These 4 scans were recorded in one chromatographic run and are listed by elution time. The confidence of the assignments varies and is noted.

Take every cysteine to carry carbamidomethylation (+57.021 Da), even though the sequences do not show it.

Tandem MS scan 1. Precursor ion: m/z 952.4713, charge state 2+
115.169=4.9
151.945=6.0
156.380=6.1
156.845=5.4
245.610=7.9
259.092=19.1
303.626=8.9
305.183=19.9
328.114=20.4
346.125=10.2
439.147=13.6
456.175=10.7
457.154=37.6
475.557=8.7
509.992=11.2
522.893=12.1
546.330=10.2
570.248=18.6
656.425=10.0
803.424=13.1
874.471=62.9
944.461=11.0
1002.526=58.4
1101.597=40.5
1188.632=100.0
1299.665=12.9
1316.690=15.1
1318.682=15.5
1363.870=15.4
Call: Q(+0.98)SEELQSVQAQEGALGTK (prob. 0.99)
Formula: C78H130N22O33 | Calculated mass: 1902.9171 Da | Precursor mass error: +5.8 ppm | Precursor neutral mass: 1902.928 Da | Residues whose order the peaks leave open: Q1-E3, E4-L5, Q11-E12, G13-L15, G16-K18
Assigned peaks: y12 = 1188.63; y9 = 874.47; y10 = 1002.53; y11 = 1101.60; b4-H2O = 457.15; b3-H2O = 328.11; y3 = 305.18; int EE = 259.09; b5-H2O = 570.25; y13 = 1316.69; y8 = 803.42; y13-NH3 = 1299.67; y6 = 546.33; b3 = 346.13

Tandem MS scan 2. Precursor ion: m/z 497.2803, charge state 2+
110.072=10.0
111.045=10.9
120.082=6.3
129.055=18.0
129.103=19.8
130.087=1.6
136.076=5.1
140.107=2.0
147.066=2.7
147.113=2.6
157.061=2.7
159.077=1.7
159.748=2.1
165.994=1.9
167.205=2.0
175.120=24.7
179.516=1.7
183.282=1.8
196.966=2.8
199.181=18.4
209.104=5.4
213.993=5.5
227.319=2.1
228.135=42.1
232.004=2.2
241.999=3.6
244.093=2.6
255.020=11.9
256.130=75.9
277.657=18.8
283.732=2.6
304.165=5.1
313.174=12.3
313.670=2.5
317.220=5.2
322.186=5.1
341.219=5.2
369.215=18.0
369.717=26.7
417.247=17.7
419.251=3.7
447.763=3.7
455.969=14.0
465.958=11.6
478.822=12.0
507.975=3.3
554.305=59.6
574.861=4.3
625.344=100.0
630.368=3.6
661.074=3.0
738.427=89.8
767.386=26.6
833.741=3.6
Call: (+42.01)-GGVLAHLER (prob. 0.99)
Formula: C43H72N14O13 | Calculated mass: 992.5403 Da | Precursor mass error: +5.7 ppm | Precursor neutral mass: 992.546 Da | Residues whose order the peaks leave open: none
Assigned peaks: y5 = 625.34; y6 = 738.43; b3 = 256.13; y4 = 554.31; a3 = 228.14; y6++ = 369.72; y1 = 175.12; y4++ = 277.66; b4 = 369.22; y3 = 417.25; y5++ = 313.17; immonium H = 110.07; int AH = 209.10; a4 = 341.22; y2 = 304.17; int LAH = 322.19; y7++ = 419.25; y8++ = 447.76; b2 = 157.06

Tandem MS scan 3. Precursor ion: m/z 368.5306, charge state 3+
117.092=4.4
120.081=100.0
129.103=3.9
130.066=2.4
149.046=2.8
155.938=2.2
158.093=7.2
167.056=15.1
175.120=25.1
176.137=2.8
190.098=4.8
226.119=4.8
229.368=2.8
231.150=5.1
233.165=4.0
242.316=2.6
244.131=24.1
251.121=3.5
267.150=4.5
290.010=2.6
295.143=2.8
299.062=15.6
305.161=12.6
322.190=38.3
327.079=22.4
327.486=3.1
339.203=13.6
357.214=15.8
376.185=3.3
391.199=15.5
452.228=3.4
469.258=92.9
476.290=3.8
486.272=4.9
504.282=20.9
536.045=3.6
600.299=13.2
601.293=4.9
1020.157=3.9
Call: KDLFMFFR (prob. 0.99)
Formula: C54H78N12O11S | Calculated mass: 1102.5634 Da | Precursor mass error: +6.0 ppm | Precursor neutral mass: 1102.570 Da | Residues whose order the peaks leave open: K1-D2
Assigned peaks: immonium F = 120.08; y3 = 469.26; y2 = 322.19; y1 = 175.12; b2 = 244.13; b4 = 504.28; b3 = 357.21; b3-H2O = 339.20; y4 = 600.30; y2-NH3 = 305.16; y1-NH3 = 158.09; b4-H2O = 486.27; b2-H2O = 226.12; int FF-CO = 267.15; a4 = 476.29; y3-NH3 = 452.23; int FF = 295.14

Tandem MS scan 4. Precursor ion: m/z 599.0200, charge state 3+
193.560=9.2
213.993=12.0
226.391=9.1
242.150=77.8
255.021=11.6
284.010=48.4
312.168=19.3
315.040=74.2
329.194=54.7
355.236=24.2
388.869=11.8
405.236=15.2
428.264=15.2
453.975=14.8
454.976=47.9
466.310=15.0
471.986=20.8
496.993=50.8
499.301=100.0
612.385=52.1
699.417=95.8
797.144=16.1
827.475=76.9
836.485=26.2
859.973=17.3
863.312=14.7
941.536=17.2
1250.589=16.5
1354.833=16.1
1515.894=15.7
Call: IQIVGLTELQSLAVGPR as its M+1 isotope (prob. 0.50); IQIVGLTELQ(+0.98)SLAVGPR (prob. 0.40)
Precursor neutral mass: 1794.038 Da (M+1 peak)
Assigned peaks (top candidate): y5 = 499.30; y7 = 699.42; b2 = 242.15; y8 = 827.48; y3 = 329.19; y6 = 612.39; b8-H2O = 836.49; b3 = 355.24; y3-NH3 = 312.17; y8-H2O++ = 405.24; y4 = 428.26

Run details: Sample species: Homo sapiens. Peptides were generated by digestion with trypsin. Acquired with HCD fragmentation.